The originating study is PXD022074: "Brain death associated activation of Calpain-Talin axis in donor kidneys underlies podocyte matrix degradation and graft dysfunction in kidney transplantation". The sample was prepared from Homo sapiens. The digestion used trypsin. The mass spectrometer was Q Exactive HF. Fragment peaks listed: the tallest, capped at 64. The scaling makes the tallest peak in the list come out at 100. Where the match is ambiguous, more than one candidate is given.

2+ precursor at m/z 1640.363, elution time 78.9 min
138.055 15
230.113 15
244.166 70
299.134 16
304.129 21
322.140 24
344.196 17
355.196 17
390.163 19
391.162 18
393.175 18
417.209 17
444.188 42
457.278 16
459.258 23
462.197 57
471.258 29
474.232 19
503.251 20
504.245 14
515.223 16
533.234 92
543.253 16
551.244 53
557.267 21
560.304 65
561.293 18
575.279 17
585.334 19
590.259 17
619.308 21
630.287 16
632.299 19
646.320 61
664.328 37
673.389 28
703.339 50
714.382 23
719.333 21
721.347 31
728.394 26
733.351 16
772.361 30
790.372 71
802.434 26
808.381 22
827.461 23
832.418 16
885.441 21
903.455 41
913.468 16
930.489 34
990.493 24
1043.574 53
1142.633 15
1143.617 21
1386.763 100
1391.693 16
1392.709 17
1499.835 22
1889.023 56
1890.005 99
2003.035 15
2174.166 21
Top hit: SAASYALGSISVGNLPEYLPFVLQEITSQPK, secure
Modifications: none | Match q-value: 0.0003 | Protein's organism: Homo sapiens | Neutral mass: 3278.711 Da
What each peak is: y12 at 1386.763 | b6-H2O at 533.234 | b9-H2O at 790.372 | y2 at 244.166 | y5 at 560.304 | b7-H2O at 646.320 | b5-H2O at 462.197 | y16 at 1889.023 | b6 at 551.244 | y9 at 1043.574 | b8-H2O at 703.339 | b10-H2O at 903.455 | b7 at 664.328 | y8 at 930.489 | b8 at 721.347 | y6 at 673.389 | y7 at 802.434 | ASY internal at 322.140 | b11-H2O at 990.493 | PFVLQE internal at 714.382 | y4 at 459.258 | y13 at 1499.835 | b9 at 808.381 | ASY-H2O internal at 304.129 | LPEY internal at 503.251 | PEY internal at 390.163 | AASY internal at 393.175 | y3-NH3 at 355.196 | PFV internal at 344.196 | y8-NH3 at 913.468 | b15 at 1391.693 | LPFV internal at 457.278 | b4-H2O at 299.134 | b3 at 230.113 | y10 at 1142.633